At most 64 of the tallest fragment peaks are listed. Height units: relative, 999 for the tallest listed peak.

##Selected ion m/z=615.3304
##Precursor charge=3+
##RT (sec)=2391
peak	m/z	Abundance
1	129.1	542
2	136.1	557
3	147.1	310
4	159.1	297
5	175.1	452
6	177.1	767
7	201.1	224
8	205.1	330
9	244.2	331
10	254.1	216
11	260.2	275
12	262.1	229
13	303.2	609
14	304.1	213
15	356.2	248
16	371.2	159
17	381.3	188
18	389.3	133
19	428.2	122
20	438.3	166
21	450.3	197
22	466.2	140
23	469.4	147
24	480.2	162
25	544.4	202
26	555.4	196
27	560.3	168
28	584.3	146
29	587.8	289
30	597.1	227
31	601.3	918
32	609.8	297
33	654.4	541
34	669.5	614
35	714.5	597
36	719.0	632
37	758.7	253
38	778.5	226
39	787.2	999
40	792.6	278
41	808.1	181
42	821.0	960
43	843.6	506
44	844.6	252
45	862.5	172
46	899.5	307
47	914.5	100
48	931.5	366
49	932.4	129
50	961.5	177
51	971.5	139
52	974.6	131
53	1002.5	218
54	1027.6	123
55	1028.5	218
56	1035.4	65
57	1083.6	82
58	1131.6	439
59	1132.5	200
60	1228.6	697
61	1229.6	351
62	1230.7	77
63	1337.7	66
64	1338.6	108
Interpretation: ASLGSSLPGLVNQTDKEK
Estimated confidence: secure, 99%
Mods: none
Elemental formula: C78H134N22O29
Share of listed intensity explained: 32%
Bond coverage: 9 of 17
From protein: Neuron navigator 2 (Nav2, V9GXT3)
Organism: Mus musculus
Measured neutral mass: 1842.969 Da
Order not fixed by the main ion series: A1-S2, S5-L7, G9-L10, N12-T14, D15-E17
Assignments:
y1-H2O: 129.1
y1: 147.1
b2: 159.1
a3: 244.2
b3-H2O: 254.1
y4^2+: 260.2
b14-H2O^2+: 654.4
y14^2+: 758.7
y15^2+: 787.2
y16^2+: 843.6
y7: 862.5
y8: 961.5
y10: 1131.6
y10 M+1: 1132.5
y11: 1228.6
y11 M+1: 1229.6

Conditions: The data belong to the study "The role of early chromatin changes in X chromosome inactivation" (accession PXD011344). The sample was prepared from Mus musculus. Digestion was done with trypsin. Tandem mass spectra were obtained on Orbitrap Fusion by means of HCD fragmentation. Low-resolution MS/MS; allow 0.5 m/z on fragment masses.